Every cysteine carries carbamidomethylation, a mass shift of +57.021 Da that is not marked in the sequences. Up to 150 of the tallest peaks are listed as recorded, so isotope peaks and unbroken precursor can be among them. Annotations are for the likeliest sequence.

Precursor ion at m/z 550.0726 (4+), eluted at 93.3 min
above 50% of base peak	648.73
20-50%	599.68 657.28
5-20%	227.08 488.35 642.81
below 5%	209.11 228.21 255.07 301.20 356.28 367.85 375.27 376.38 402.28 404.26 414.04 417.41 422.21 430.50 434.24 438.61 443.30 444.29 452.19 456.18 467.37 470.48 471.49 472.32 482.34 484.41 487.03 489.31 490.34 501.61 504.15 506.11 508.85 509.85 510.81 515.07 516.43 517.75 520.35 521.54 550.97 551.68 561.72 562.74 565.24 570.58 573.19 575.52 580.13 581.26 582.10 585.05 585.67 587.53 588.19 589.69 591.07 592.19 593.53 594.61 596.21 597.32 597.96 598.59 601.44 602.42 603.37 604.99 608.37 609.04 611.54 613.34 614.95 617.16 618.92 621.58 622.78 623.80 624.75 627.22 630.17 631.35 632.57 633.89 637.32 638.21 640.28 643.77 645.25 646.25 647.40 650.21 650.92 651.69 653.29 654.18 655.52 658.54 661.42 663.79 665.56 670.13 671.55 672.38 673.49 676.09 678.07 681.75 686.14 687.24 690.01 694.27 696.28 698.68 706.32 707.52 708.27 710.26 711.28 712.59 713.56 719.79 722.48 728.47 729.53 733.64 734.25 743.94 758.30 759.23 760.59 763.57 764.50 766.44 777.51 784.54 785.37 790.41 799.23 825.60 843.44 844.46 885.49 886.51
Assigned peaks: 375.27 (y3); 488.35 (y4); 601.44 (y5); 843.44 (y7); 657.28 (y11²⁺); 509.85 (y13³⁺); 648.73 (y16³⁺); 255.07 (b2); 678.07 (b11²⁺); 799.23 (b13²⁺); 227.08 (a2); 599.68 (y15³⁺ or y10-H2O²⁺); 642.81 (y16-H2O³⁺ or y16-NH3³⁺); 376.38 (y3 M+1); 489.31 (y4 M+1); 844.46 (y7 M+1)
Sequence: (+26)-DLFIRITPDKENKILSIR, probability 85%
Calculated monoisotopic mass: 2196.2630 Da | Explained intensity: 56% | Stretches of unproven order: D1-L2, F3-R5, I6-T7, P8-E11, N12-K13, S16-R18

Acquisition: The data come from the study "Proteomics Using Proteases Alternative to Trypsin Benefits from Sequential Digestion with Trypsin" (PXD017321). Sample from Schizosaccharomyces pombe OY26. Conditions of this sample: strain: oy26; material: whole cell lysate; extract: in-gel digest with AspN. The sample was digested using Asp-N. Spectra from LTQ Orbitrap Elite, fragmentation method CID. Fragment m/z values are accurate only to about 0.5.